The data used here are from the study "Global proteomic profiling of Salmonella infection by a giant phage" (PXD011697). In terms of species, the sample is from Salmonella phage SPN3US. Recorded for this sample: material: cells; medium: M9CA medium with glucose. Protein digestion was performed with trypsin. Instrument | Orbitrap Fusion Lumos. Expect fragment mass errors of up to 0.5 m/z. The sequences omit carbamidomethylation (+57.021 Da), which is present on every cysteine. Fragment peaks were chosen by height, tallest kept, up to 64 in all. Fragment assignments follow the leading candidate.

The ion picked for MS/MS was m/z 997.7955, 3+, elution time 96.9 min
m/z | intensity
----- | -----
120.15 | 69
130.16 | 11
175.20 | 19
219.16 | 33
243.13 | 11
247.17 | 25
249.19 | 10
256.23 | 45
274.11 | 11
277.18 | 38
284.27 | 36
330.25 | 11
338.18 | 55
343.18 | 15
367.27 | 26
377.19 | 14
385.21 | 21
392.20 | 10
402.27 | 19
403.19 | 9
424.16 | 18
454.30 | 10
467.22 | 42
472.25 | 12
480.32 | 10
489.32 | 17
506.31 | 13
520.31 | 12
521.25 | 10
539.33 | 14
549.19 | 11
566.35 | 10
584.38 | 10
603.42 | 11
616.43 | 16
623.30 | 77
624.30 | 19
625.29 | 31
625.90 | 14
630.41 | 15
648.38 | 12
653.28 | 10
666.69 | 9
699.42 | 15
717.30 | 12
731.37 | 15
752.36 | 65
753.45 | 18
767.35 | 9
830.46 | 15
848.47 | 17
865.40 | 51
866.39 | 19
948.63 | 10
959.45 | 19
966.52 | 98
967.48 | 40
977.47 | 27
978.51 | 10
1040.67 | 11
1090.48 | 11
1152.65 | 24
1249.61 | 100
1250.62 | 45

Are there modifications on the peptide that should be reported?
Yes, it is modified: oxidation on M15.

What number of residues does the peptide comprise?
Length: 25 residues.

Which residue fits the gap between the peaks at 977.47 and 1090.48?
That is a gap of 113.01, so it matches leucine or isoleucine (L/I) (residue mass 113.08).

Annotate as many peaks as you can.
y1+ +R at 175.20; y2+ +Y at 338.18; y3+ +E at 467.22; y4+ +V at 566.35; y5+ +G at 623.30; y6+ +E at 752.36; y7+ +L at 865.40; y8+ +T at 966.52; y9+ +W at 1152.65; y10+ +P at 1249.61; y10++ at 625.29; b2+ +VF at 247.17; b5+ +TGD at 520.31; b6+ +Q at 648.38; b8+ +SL at 848.47; b9+ +E at 977.47; b10+ +I at 1090.48; b3-H2O+ at 330.25; b7-H2O+ at 717.30; b8-H2O+ at 830.46; b9-H2O+ at 959.45; a2+ at 219.16; Imm-F at 120.15; y5+ iso1 at 624.30; y6+ iso1 at 753.45; y7+ iso1 at 866.39; y8+ iso1 at 967.48; b9+ iso1 at 978.51; y10+ iso1 at 1250.62

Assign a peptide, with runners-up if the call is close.
VFTGDQSLEINDFEM[Oxidation]PWTLEGVEYR
P(correct): 99%

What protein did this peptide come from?
Nucleotide pyrophosphohydrolase (SPN3US_0235, G5DEX8), residues 63 to 87.